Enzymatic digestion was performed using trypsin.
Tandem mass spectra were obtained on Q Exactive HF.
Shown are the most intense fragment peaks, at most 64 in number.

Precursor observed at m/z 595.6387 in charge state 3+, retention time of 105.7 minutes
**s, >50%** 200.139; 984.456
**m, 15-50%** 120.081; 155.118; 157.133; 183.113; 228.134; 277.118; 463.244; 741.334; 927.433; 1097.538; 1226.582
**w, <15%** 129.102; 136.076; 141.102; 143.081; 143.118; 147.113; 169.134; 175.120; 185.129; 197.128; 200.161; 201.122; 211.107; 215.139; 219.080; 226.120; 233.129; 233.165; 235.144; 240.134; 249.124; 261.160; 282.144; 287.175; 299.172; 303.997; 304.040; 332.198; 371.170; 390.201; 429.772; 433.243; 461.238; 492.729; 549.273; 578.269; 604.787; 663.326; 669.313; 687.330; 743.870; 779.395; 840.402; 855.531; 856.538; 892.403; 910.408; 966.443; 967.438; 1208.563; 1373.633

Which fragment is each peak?
200.139 is a(2) | 984.456 is y(8) | 120.081 is imm F | 1097.538 is y(9) | 277.118 is FE internal | 228.134 is b(2) | 741.334 is y(5) | 463.244 is y(3) | 1226.582 is y(10) | 927.433 is y(7) | 157.133 is IA-CO internal | 299.172 is b(3) | 249.124 is FE-CO internal | 332.198 is ALF internal | 578.269 is y(4) | 840.402 is y(6) | 185.129 is IA internal | 175.120 is y(1) | 461.238 is ALFE internal | 390.201 is LFE internal | 136.076 is imm Y | 261.160 is LF internal | 233.165 is LF-CO internal | 549.273 is y(9)++ | 492.729 is y(8)++ | 687.330 is y(11)++ | 604.787 is y(10)-H2O++ | 967.438 is y(8)-H2O isotope | 966.443 is y(8)-H2O | 1208.563 is y(10)-H2O | 779.395 is y(13)++ | 211.107 is b(2)-NH3 | 743.870 is y(12)++ | 282.144 is b(3)-NH3 | 910.408 is y(7)-NH3 | 371.170 is y(5)++

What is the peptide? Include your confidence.
  NIALFEIGSVYDC[+57.0215]KR | 0.99